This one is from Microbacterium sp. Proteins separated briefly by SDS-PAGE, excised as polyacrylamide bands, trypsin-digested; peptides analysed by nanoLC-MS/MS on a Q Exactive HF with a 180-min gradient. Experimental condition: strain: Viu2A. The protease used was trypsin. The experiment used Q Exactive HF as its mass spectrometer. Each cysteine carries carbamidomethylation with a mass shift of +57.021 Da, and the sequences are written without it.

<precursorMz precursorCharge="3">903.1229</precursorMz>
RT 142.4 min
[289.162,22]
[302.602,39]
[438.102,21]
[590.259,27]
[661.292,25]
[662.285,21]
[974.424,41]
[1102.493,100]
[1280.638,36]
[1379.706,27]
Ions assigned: 289.162 (y2) | 590.259 (y5) | 661.292 (y6) | 974.424 (y9) | 1102.493 (y11) | 1280.638 (b12) | 1379.706 (b13)
Best hit: AGIDPLQVEIDEVILGAANQAGEDNR
Estimated confidence: fairly confident
Other possibilities: none
PTMs: none; Backbone bonds with an ion: 7 of 25; Measured neutral mass: 2706.347 Da; Order not shown by the fragments: A1-E12, G16-A17, A18-Q20, G22-D24, N25-R26